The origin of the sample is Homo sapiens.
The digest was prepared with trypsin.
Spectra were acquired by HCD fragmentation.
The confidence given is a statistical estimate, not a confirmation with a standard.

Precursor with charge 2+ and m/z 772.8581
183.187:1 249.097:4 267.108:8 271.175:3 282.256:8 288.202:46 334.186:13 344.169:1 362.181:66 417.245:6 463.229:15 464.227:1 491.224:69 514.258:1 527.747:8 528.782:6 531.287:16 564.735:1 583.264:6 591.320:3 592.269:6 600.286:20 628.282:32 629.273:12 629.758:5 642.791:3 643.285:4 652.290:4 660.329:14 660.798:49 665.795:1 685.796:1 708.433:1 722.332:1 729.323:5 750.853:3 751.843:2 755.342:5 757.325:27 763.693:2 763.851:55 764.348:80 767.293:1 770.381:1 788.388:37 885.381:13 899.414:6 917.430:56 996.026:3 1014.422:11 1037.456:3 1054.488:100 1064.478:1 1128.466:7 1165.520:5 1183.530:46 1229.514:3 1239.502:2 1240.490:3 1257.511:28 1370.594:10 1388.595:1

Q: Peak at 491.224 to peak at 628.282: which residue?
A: The two peaks differ by 137.058; this matches histidine (H), residue mass 137.059.

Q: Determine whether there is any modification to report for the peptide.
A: Yes: cyclisation to pyroglutamate on the N-terminus.

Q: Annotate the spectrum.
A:
mz,ion
288.202,y2 +LR
417.245,y3 +E
531.287,y4 +N
660.329,y5 +E
788.388,y6 +Q
917.430,y7 +E
1054.488,y8 +H
527.747,y8 2+
1183.530,y9 +E
592.269,y9 2+
660.798,y10 2+ +H
362.181,b3 +[Gln->pyro-Glu]-QIH
491.224,b4 +E
628.282,b5 +H
757.325,b6 +E
885.381,b7 +Q
1014.422,b8 +E
1128.466,b9 +N
564.735,b9 2+
1257.511,b10 +E
1370.594,b11 +L
685.796,b11 2+
271.175,y2-NH3
514.258,y4-NH3
770.381,y6-H2O
899.414,y7-H2O
1037.456,y8-NH3
1165.520,y9-H2O
583.264,y9-H2O 2+
652.290,y10-NH3 2+
344.169,b3-H2O
1239.502,b10-H2O
1240.490,b10-NH3
334.186,a3
463.229,a4
600.286,a5
1229.514,a10
763.851,parent-H2O 2+
764.348,parent-NH3 2+
249.097,internal HE-H2O
267.108,internal HE

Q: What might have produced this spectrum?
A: [Gln->pyro-Glu]-QIHEHEQENELR, probability 99%

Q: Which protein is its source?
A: Serine/threonine-protein kinase TAO3 (TAOK3, Q9H2K8), residues 447 to 458.

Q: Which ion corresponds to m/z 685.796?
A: That peak, m/z 685.796, is b11 2+: the first 11 residues (QIHEHEQENEL), charge 2+.

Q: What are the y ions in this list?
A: y2, y3, y4, y5, y6, y7, y8, y9 and y10.